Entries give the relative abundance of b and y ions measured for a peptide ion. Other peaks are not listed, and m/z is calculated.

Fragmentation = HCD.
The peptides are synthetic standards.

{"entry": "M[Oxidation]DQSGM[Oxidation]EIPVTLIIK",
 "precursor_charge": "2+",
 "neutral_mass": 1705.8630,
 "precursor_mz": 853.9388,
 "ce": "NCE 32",
 "x": [147.113, 260.197, 263.070, 373.281, 391.128, 478.160, 486.365, 535.182, 587.413, 682.217, 686.481, 722.908, 783.534, 811.260, 896.618, 924.344, 1025.661, 1120.465, 1172.696, 1221.513, 1229.717, 1316.749, 1334.597, 1444.808, 1559.835],
 "y": [14, 20, 24, 17, 31, 10, 11, 3, 18, 3, 2, 1, 100, 9, 16, 15, 16, 1, 5, 2, 14, 17, 1, 1, 1],
 "label": ["y1", "y2", "b2", "y3", "b3", "b4", "y4", "b5", "y5", "b6", "y6", "y13 2+", "y7", "b7", "y8", "b8", "y9", "b10", "y10", "b11", "y11", "y12", "b12", "y13", "y14"]}

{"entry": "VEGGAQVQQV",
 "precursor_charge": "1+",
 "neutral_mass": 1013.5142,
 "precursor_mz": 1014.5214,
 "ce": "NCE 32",
 "x": [118.086, 229.118, 246.145, 286.140, 343.161, 374.203, 414.198, 473.272, 542.257, 601.330, 641.325, 769.384, 786.410, 897.442],
 "y": [3, 27, 23, 8, 13, 19, 34, 5, 100, 5, 53, 19, 8, 7],
 "label": ["y1", "b2", "y2", "b3", "b4", "y3", "b5", "y4", "b6", "y5", "b7", "b8", "y8", "b9"]}

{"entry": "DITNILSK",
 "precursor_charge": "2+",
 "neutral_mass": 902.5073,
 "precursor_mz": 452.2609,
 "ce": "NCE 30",
 "x": [147.113, 229.118, 234.145, 338.205, 347.229, 444.209, 460.313, 557.293, 574.356, 675.404],
 "y": [7, 17, 18, 1, 18, 2, 8, 2, 14, 100],
 "label": ["y1", "b2", "y2", "y6 2+", "y3", "b4", "y4", "b5", "y5", "y6"]}

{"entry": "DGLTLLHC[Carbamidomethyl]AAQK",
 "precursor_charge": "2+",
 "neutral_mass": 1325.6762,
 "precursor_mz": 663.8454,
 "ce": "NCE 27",
 "x": [147.113, 173.056, 275.171, 286.140, 346.208, 357.671, 387.187, 414.213, 417.246, 470.755, 491.245, 500.271, 521.279, 526.763, 577.276, 577.821, 590.793, 606.332, 613.356, 714.335, 750.414, 827.419, 910.445, 940.503, 981.482, 1041.551, 1052.519, 1180.578],
 "y": [24, 3, 11, 26, 13, 4, 33, 7, 12, 16, 2, 21, 69, 4, 38, 17, 2, 73, 13, 100, 17, 68, 6, 36, 13, 33, 24, 20],
 "label": ["y1", "b2", "y2", "b3", "y3", "y6 2+", "b4", "y7 2+", "y4", "y8 2+", "b9 2+", "b5", "y9 2+", "b10 2+", "y5", "y10 2+", "b11 2+", "y11 2+", "b6", "y6", "b7", "y7", "b8", "y8", "b9", "y9", "b10", "b11"]}

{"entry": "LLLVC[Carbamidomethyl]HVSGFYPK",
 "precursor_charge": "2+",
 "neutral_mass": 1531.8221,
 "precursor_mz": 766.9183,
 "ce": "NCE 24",
 "x": [147.113, 227.175, 244.166, 340.259, 407.229, 439.328, 467.743, 547.758, 554.297, 563.807, 597.292, 599.359, 611.319, 645.339, 653.834, 698.351, 710.376, 736.417, 797.419, 835.486, 922.518, 934.478, 979.539, 1094.509, 1126.608, 1193.577, 1289.671, 1306.661],
 "y": [7, 59, 97, 54, 22, 14, 2, 24, 3, 1, 40, 5, 9, 2, 100, 34, 27, 13, 19, 20, 9, 35, 3, 77, 24, 36, 53, 24],
 "label": ["y1", "b2", "y2", "b3", "y3", "b4", "y8 2+", "y9 2+", "y4", "b10 2+", "y10 2+", "b5", "y5", "b11 2+", "y11 2+", "y6", "y12 2+", "b6", "y7", "b7", "b8", "y8", "b9", "y9", "b10", "y10", "b11", "y11"]}

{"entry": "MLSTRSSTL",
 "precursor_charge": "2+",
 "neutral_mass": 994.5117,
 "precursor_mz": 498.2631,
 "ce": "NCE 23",
 "x": [132.102, 233.150, 245.132, 320.182, 376.201, 432.716, 433.212, 563.315, 589.313, 664.362, 751.394, 763.377, 864.479],
 "y": [31, 10, 58, 2, 1, 2, 8, 3, 3, 7, 100, 4, 14],
 "label": ["y1", "y2", "b2", "y3", "y7 2+", "b8 2+", "b4", "y5", "b5", "y6", "y7", "b7", "y8"]}

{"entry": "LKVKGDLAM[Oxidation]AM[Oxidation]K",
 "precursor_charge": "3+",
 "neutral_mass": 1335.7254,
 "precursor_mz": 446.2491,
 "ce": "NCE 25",
 "x": [147.113, 235.178, 242.186, 256.614, 292.133, 294.148, 321.203, 341.255, 348.675, 365.185, 377.745, 413.263, 434.699, 469.350, 486.781, 498.746, 512.221, 522.299, 526.371, 548.280, 583.258, 595.817, 612.328, 641.398, 696.342, 754.482, 811.369, 825.519, 868.390, 972.555, 996.485, 1095.554],
 "y": [4, 1, 14, 3, 7, 3, 12, 3, 2, 12, 9, 11, 1, 2, 5, 15, 25, 4, 1, 100, 19, 3, 51, 9, 6, 7, 1, 4, 12, 1, 1, 1],
 "label": ["y1", "b4 2+", "b2", "y4 2+", "y5 2+", "y2", "b6 2+", "b3", "y6 2+", "y3", "b7 2+", "b8 2+", "y8 2+", "b4", "b9 2+", "y9 2+", "y4", "b10 2+", "b5", "y10 2+", "y5", "b11 2+", "y11 2+", "b6", "y6", "b7", "y7", "b8", "y8", "b9", "y9", "y10"]}

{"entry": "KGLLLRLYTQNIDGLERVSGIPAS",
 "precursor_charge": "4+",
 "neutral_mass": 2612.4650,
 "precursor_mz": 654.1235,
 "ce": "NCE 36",
 "x": [106.050, 177.087, 186.124, 274.140, 299.208, 412.292, 479.316, 525.376, 529.840, 593.869, 630.346, 650.890, 662.049, 681.477, 695.072, 707.432, 724.083, 743.090, 764.946, 780.785, 786.447, 793.457, 915.489, 957.624, 992.571, 1058.672, 1085.595, 1085.621, 1114.131, 1170.674, 1186.731, 1300.774],
 "y": [32, 5, 4, 100, 4, 4, 3, 1, 3, 11, 1, 29, 3, 1, 2, 10, 6, 48, 10, 20, 1, 2, 1, 1, 1, 1, 2, 2, 56, 6, 1, 1],
 "label": ["y1", "y2", "b2", "y3", "b3", "b4", "b8 2+", "b5", "b9 2+", "b10 2+", "y7", "b11 2+", "b17 3+", "b6", "b18 3+", "b12 2+", "b19 3+", "b20 3+", "b13 2+", "b21 3+", "y8", "b14 2+", "y9", "b8", "b17 2+", "b9", "y11", "b19 2+", "b20 2+", "b21 2+", "b10", "b11"]}

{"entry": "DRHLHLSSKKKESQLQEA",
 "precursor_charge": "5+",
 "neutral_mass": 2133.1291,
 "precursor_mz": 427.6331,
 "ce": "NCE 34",
 "x": [205.101, 219.098, 258.145, 261.643, 272.135, 330.172, 386.714, 401.563, 409.194, 430.230, 473.746, 487.276, 516.286, 522.278, 537.794, 538.293, 558.973, 575.988, 596.667, 639.354, 659.337, 730.410, 772.421, 773.926, 837.955],
 "y": [3, 3, 3, 3, 12, 100, 34, 4, 25, 22, 7, 6, 21, 75, 11, 12, 75, 9, 52, 8, 38, 5, 7, 4, 6],
 "label": ["b3 2+", "y2", "b6 3+", "b4 2+", "b2", "b5 2+", "b6 2+", "b10 3+", "b3", "b7 2+", "b8 2+", "b12 3+", "b13 3+", "b4", "b9 2+", "y14 3+", "b14 3+", "y15 3+", "b15 3+", "b16 3+", "b5", "b12 2+", "b6", "b13 2+", "b14 2+"]}

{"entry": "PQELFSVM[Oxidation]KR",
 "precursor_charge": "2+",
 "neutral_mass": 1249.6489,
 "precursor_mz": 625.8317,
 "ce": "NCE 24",
 "x": [175.119, 226.119, 303.214, 355.161, 448.755, 450.249, 468.245, 513.276, 549.318, 577.305, 615.314, 636.350, 702.346, 783.418, 801.414, 896.502, 948.450, 1025.545, 1076.544, 1153.603],
 "y": [23, 100, 6, 68, 1, 9, 46, 15, 13, 60, 23, 59, 3, 78, 2, 46, 2, 95, 8, 8],
 "label": ["y1", "b2", "y2", "b3", "y7 2+", "y3", "b4", "y8 2+", "y4", "y9 2+", "b5", "y5", "b6", "y6", "b7", "y7", "b8", "y8", "b9", "y9"]}